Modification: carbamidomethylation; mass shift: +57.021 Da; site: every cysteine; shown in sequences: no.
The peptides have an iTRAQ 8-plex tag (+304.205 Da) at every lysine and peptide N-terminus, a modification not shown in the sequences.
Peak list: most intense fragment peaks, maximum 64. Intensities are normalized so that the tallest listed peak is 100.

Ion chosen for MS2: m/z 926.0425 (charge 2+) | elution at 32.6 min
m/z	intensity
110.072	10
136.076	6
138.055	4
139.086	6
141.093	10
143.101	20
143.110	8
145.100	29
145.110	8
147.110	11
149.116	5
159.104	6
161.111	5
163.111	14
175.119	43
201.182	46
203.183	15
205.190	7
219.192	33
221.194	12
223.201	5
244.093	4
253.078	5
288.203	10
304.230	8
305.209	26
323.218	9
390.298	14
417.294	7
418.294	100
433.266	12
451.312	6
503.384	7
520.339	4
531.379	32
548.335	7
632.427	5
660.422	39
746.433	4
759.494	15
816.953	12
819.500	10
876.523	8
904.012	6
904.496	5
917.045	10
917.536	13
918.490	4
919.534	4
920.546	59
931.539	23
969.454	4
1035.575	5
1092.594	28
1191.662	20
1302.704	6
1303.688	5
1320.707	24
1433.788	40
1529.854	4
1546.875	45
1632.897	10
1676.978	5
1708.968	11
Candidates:
  LIEVGDTPKDR | low, 50%
  IIEVGDTPKDR | low, 50%
Leucine and isoleucine cannot be told apart here.
Measured neutral mass: 1850.070 Da
Identified fragments for the leading candidate: 175.119 = y1, 390.298 = a1, 418.294 = b1, 503.384 = a2, 520.339 = int KD-28, 531.379 = b2, 548.335 = int KD, 632.427 = a3, 660.422 = b3, 746.433 = int DTPK, 759.494 = b4, 819.500 = y4, 917.045 = p-18(2+), 917.536 = p-17(2+), 920.546 = y5, 931.539 = b6, 1035.575 = y6, 1092.594 = y7, 1191.662 = y8, 1302.704 = y9-18, 1303.688 = y9-17, 1320.707 = y9, 1433.788 = y10, 1676.978 = b10

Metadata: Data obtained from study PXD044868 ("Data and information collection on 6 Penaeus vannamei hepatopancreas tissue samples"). Sample organism: Penaeus vannamei. Sample details: material: hepatopancreas; treatment: white spot syndrome virus infection; time: 12 h post infection. The protease here was trypsin. MS/MS acquired on Q Exactive HF.